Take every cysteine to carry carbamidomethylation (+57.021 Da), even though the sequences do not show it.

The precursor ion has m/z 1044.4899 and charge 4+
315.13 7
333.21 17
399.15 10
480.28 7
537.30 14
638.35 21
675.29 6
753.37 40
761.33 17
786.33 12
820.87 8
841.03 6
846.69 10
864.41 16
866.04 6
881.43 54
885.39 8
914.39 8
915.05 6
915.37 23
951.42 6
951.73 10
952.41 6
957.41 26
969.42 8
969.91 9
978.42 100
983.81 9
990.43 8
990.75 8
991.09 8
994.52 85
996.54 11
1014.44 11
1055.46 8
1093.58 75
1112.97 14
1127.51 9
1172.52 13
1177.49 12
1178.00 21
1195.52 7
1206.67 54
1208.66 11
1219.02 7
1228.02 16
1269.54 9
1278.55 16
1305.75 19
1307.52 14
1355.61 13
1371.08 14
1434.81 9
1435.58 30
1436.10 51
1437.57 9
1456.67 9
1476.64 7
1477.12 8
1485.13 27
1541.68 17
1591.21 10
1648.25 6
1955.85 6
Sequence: KEEGTSEPPREN[+0.9840]GLDEGEPGDETTGQEVIVIQDTGFSVK (0.95)
Modified residues: deamidation on N12
Theoretical neutral mass: 4173.9350 Da
Precursor mass error: -1.1 ppm
Backbone bonds with an ion: 20 of 38
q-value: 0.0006
Protein match: Clustered mitochondria protein homolog (Cluh, Q5SW19)
Protein's organism: Mus musculus
Neutral mass: 4173.930 Da
Residues whose order the peaks leave open: K1-E7, P8-N12, G13-D15, G17-E18, P19-G20, T24-Q26, S37-K39
Interpreted peaks:
  315.13 internal GQE
  333.21 y3
  399.15 internal EPGD
  480.28 y4
  537.30 y5
  638.35 y6
  753.37 y7
  761.33 b7
  820.87 b15^2
  864.41 y8-NH3
  881.43 y8
  885.39 b16^2
  914.39 b26^3
  957.41 b27^3
  969.42 b18-H2O^2
  969.91 b18-NH3^2
  978.42 b18^2
  990.43 b28^3
  994.52 y9
  1055.46 b20^2
  1093.58 y10
  1112.97 b21^2
  1177.49 b22^2
  1178.00 b22^2 13C
  1206.67 y11
  1219.02 b23-H2O^2
  1228.02 b23^2
  1269.54 b24-H2O^2
  1305.75 y12
  1355.61 b12
  1371.08 b26^2
  1485.13 b28^2
  1541.68 b29^2
  1591.21 b30^2
  1955.85 b18

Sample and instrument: Species listed for the study: Homo sapiens and Mus musculus. Peptides were produced with trypsin as the protease. Run on Q Exactive.